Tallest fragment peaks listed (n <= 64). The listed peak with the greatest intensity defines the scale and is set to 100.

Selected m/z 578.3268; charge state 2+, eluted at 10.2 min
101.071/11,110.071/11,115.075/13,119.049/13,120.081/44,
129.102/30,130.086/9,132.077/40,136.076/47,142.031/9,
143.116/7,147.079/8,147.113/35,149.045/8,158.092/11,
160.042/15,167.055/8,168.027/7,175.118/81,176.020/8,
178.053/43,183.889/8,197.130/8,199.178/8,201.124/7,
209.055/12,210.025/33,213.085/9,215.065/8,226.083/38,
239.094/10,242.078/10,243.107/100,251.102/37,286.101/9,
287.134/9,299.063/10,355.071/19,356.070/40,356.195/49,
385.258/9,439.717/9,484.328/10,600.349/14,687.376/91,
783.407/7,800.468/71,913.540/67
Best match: NQLISSQPLR - high, 99%
Modifications: none; Monoisotopic mass: 1154.6408 Da; Error: -1.5 ppm; Explained intensity: 47%; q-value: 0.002; Organism: Dictyostelium discoideum
Labelled peaks: 101.07 = Imm-Q; 158.09 = y1-NH3; 175.12 = y1; 201.12 = internal-IS; 226.08 = b2-NH3; 243.11 = b2; 356.20 = b3; 385.26 = y3; 600.35 = y5; 687.38 = y6; 800.47 = y7; 913.54 = y8

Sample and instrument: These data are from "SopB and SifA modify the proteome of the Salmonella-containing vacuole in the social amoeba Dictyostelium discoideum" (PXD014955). Species in the dataset: Dictyostelium discoideum and Salmonella enterica subsp. enterica serovar Typhimurium str. 14028S. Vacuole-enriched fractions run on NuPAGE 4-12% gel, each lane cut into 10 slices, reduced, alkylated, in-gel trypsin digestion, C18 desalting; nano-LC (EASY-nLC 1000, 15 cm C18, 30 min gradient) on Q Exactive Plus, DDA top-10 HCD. Sample conditions: fraction: gel slice 1. Digestion enzyme: trypsin. The peptide ions were fragmented by HCD.